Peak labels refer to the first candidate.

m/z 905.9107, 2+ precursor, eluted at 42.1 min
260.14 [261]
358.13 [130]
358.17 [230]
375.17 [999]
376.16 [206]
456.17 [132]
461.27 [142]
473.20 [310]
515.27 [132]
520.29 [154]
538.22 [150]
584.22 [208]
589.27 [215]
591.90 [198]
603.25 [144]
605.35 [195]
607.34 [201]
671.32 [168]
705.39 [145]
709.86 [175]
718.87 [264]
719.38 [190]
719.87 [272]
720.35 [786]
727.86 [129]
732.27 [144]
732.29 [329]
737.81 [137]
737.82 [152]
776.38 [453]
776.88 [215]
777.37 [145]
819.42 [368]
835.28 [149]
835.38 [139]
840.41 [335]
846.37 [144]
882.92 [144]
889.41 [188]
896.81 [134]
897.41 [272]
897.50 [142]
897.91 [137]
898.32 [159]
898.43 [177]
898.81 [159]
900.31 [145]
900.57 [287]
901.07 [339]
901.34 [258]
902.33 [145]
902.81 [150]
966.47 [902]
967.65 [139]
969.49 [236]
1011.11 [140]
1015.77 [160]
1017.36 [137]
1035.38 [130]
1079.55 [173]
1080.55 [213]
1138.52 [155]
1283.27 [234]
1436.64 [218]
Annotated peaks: 375.17: b3, 966.47: y8, 720.35: y6, 776.38: y13(2+), 819.42: y7, 840.41: y14(2+) or b14(2+), 732.29: b6, 718.87: y12(2+), 260.14: b2 or y2, 358.17: b3-NH3, 1436.64: y12, 376.16: b3 isotope, 605.35: y5, 1079.55: y9, 603.25: b5, 967.65: y8 isotope, 896.81: prec-H2O(2+)
Hits:
1. MQDPMEIFVDDETKL (99%)
Calculated mass: 1809.8165 Da
Precursor mass error: -5.3 ppm
Protein: Spliceosome RNA helicase DDX39B (DDX39B, Q13838)
Protein's organism: Homo sapiens
Observed mass: 1809.807 Da
Order taken from the database: M1-Q2, P4-M5, D11-L15

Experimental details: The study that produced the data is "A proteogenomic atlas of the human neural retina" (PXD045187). Species sampled: Homo sapiens. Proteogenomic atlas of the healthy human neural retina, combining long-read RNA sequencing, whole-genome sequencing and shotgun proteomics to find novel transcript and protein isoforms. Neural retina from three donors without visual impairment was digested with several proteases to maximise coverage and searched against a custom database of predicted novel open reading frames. Digested with chymotrypsin. Mass spectrometer: timsTOF Pro 2. Fragment tolerance: 0.5 m/z.